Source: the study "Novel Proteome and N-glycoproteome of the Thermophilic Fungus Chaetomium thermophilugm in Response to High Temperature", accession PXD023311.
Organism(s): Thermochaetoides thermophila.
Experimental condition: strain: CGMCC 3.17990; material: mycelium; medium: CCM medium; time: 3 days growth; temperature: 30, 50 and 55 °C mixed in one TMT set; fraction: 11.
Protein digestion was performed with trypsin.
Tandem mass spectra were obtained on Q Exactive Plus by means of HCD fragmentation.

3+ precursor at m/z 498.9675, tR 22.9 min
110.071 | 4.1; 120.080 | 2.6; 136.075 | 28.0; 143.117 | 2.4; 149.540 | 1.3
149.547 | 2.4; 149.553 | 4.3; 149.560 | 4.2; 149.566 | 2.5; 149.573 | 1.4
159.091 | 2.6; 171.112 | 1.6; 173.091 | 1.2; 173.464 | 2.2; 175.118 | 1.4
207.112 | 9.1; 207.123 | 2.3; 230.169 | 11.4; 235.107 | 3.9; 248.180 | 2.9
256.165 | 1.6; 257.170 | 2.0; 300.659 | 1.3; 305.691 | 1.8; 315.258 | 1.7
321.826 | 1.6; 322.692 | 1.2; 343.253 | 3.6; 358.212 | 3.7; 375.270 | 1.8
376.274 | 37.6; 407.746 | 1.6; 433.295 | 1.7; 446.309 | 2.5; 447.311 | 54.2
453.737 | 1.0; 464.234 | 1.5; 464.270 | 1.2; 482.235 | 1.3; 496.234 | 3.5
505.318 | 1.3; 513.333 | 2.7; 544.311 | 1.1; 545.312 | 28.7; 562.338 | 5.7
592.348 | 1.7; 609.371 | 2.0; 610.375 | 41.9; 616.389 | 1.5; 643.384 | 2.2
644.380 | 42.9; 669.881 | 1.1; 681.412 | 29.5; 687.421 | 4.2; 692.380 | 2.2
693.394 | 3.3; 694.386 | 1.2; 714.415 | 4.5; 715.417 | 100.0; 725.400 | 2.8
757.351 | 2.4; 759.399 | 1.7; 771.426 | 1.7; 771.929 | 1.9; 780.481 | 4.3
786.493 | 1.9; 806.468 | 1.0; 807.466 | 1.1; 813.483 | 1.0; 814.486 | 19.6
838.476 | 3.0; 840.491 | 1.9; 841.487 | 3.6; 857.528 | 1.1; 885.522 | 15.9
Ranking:
  [TMT6plex]-ISDVAVAYAK[TMT6plex] | 99%
Mods: a TMT 6/10/11-plex tag on the N-terminus and a TMT 6/10/11-plex tag on K10
Elemental formula: C63[13C]8H117N13[15N]2O19
Calculated mass: 1493.8859 Da
Matched intensity: 80%
Precursor neutral mass: 1493.881 Da
Order not fixed by the main ion series: S2-D3
Ion assignments: 136.075 = imm Y | 143.117 = internal-VA-CO | 171.112 = internal-VA | 207.112 = internal-AY-CO | 230.169 = intact tag | 235.107 = internal-AY | 305.691 = y3^2 | 315.258 = a1 | 343.253 = b1 | 376.274 = y1 | 447.311 = y2 | 545.312 = b3 | 610.375 = y3 | 616.389 = a4 | 644.380 = b4 | 681.412 = y4 | 687.421 = a5 | 715.417 = b5 | 780.481 = y5 | 786.493 = a6 | 814.486 = b6 | 857.528 = a7 | 885.522 = b7